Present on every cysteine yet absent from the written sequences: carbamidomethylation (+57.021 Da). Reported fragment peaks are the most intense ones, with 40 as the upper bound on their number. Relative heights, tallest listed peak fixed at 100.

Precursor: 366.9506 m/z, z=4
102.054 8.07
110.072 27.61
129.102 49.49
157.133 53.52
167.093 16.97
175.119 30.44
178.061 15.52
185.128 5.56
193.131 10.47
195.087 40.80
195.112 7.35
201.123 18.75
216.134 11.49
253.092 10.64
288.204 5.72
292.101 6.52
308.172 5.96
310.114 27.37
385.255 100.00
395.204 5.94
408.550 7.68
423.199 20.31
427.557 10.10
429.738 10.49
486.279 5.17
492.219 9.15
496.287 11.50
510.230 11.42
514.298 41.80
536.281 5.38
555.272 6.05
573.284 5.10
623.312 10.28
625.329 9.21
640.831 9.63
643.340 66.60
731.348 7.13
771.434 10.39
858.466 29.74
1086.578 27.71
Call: ALGHDISKEEPIR - 0.99
Elemental formula: C63H105N19O21
Error: +0.0 ppm
Bond coverage: 11 of 12
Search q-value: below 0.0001
Source protein: alpha-glucosidase (SMACR_08406, A0A8S8ZKS2)
Species: Sordaria macrospora
Measured neutral mass: 1463.773 Da
Peak annotations:
  102.054 imm E
  110.072 imm H
  157.133 a2
  167.093 int GH-CO
  175.119 y1
  185.128 b2
  193.131 y3^2
  195.087 int GH
  201.123 int IS
  216.134 int SK
  253.092 int HD
  288.204 y2
  308.172 int LGH
  310.114 int GHD
  385.255 y3
  408.550 y10^3
  423.199 int LGHD
  427.557 y11^3
  429.738 y7^2
  486.279 y8^2
  496.287 y4-H2O
  514.298 y4
  625.329 y5-H2O
  640.831 y11^2
  643.340 y5
  771.434 y6
  858.466 y7
  1086.578 y9

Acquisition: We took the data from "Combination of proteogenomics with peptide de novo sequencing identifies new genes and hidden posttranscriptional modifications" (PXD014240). Sample organism: Sordaria macrospora. Sample conditions: strain: R19027 (wild type); genotype: wild type; genome: PRJNA391581; material: mycelium; time: 7 days; medium: BMM liquid medium; method: trypsin digestion, pH 8. Proteins were proteolysed with trypsin.